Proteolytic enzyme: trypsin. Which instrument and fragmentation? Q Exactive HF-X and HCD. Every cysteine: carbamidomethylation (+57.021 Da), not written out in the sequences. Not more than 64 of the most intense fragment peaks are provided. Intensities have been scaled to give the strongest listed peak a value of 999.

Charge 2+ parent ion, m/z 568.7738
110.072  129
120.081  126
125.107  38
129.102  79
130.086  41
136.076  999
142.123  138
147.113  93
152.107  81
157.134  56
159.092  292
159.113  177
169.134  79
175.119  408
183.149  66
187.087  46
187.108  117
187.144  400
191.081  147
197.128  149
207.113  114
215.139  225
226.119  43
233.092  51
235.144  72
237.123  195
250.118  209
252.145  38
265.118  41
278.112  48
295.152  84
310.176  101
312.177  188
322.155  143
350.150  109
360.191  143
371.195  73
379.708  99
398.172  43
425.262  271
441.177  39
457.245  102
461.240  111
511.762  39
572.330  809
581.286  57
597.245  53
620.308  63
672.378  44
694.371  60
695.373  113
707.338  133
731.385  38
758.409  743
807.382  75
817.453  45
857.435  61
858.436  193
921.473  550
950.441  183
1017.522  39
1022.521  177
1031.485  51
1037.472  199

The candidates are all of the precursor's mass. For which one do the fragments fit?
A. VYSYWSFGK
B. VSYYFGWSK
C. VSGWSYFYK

(C)

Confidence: 99%
Marked peaks:
ion	m/z
Imm-F	120.081
y1-H2O	129.102
y1-NH3	130.086
Imm-Y	136.076
y1	147.113
Imm-W	159.092
a2	159.113
b2	187.108
b3-H2O	226.119
y2	310.176
int(SYF)	398.172
y3	457.245
y4	620.308
y5	707.338
y7	950.441
y8	1037.472
Probable co-eluting peptide: NYYLVCFR/2 at m/z 567.77, with y1 175.119, b2 278.112, b3 441.177, y4 581.286, y5 694.371, y6 857.435